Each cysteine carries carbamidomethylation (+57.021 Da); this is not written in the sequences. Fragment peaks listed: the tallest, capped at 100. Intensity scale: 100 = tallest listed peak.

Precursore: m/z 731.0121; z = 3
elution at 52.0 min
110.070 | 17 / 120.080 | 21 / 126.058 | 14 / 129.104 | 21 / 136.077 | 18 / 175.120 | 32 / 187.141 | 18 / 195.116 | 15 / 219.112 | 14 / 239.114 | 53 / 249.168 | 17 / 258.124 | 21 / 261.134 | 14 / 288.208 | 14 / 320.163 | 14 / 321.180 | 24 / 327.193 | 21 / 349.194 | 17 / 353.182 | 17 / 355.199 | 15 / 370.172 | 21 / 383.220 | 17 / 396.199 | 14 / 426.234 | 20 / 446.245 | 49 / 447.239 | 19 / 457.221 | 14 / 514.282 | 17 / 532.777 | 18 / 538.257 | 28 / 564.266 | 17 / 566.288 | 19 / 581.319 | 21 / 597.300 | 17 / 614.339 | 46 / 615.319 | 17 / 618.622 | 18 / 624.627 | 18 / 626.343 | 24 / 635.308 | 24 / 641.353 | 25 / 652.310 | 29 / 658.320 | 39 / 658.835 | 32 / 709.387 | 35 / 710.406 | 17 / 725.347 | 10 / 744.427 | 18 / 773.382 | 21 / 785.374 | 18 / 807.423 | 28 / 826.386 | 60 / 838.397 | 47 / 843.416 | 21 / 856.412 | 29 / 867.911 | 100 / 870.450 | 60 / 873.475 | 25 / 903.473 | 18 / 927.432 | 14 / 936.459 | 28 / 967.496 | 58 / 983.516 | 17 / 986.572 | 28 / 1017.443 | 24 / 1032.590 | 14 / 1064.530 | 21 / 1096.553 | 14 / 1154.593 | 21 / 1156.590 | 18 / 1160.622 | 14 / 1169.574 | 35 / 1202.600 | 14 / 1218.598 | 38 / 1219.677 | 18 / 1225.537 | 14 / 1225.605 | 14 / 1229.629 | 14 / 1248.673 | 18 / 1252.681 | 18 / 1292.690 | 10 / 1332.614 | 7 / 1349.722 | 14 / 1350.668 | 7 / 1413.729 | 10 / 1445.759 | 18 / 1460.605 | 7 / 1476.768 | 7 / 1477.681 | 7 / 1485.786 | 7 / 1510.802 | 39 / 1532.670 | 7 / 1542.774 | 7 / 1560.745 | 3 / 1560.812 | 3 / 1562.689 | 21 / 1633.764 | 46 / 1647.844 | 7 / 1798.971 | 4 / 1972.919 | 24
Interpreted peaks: 175.120 y1 +R, 641.353 y4 +YFR, 321.180 y4^2, 843.416 y6 +SD, 1633.764 y13, 867.911 y14^2 +T, 624.627 y15^3 +H, 1972.919 y16 +T, 219.112 b2 +AF, 320.163 b3 +T, 457.221 b4 +H, 826.386 y6-NH3, 927.432 y15-H2O^2, 1017.443 b9-H2O, 1532.670 b14-H2O, 110.070 imm(H), 120.080 imm(F), 136.077 imm(Y)
Likeliest peptide: AFTHTAQYDEAISDYFRR
Probability correct: 0.90
Other possibilities: none found
PTMs: none
Chemical formula: C98H139N27O31
Theoretical neutral mass: 2190.0130 Da
Matched intensity: 23%
Bond coverage: 7 of 17
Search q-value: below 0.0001
Neutral mass: 2190.014 Da

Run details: The sample derives from Cyprinus carpio. Experimental condition: material: skin mucus; treatment: Ichthyophthirius multifiliis exposure by cohabitation; time: 1 day post-exposure; group: exposed 1 day. The protein sample was treated with trypsin for digestion. Spectrometer: TripleTOF 5600.